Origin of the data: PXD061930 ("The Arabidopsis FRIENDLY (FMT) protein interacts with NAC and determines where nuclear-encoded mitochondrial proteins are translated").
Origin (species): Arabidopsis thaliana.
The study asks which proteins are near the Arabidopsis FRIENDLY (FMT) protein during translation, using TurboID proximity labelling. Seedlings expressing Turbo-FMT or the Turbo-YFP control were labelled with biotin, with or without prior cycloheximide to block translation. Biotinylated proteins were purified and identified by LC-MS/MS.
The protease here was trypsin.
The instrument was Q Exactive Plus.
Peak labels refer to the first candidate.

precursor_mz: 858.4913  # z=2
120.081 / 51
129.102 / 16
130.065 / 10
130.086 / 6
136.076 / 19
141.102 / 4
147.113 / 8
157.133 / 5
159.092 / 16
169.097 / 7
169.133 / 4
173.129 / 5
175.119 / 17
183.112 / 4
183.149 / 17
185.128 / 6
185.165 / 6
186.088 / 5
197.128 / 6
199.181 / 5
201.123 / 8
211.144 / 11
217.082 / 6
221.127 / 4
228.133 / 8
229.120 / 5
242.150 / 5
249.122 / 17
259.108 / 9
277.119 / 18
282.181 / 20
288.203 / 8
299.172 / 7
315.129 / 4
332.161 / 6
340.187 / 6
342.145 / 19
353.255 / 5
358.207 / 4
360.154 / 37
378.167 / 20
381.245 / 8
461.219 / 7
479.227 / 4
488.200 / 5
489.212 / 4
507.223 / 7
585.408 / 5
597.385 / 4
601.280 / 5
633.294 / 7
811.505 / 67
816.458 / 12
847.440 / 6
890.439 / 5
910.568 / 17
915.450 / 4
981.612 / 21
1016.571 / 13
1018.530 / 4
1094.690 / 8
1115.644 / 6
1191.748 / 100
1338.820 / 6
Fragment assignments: {"175.12": "y1 +R", "288.20": "y2 +L", "585.41": "y5 +LAL", "811.51": "y7 +PE", "910.57": "y8 +V", "981.61": "y9 +A", "1094.69": "y10 +L", "1191.75": "y11 +P", "1338.82": "y12 +F", "277.12": "b2 +EF", "378.17": "b3 +T", "259.11": "b2-H2O", "360.15": "b3-H2O", "507.22": "b4-H2O", "249.12": "a2", "157.13": "LA-CO internal", "169.13": "VP-CO internal", "183.15": "PL-CO internal", "185.13": "LA internal", "197.13": "VP internal", "211.14": "PL internal", "282.18": "PLA internal", "340.19": "PEL internal", "120.08": "Imm-F"}
Match: EFTFPLAVPELALLR (99%)
Mods: none | Monoisotopic mass: 1714.9658 Da | Mass error: +1.3 ppm | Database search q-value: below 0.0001 | Neutral mass: 1714.968 Da | Stretches of unproven order: E1-F2, P9-E10, L11-L13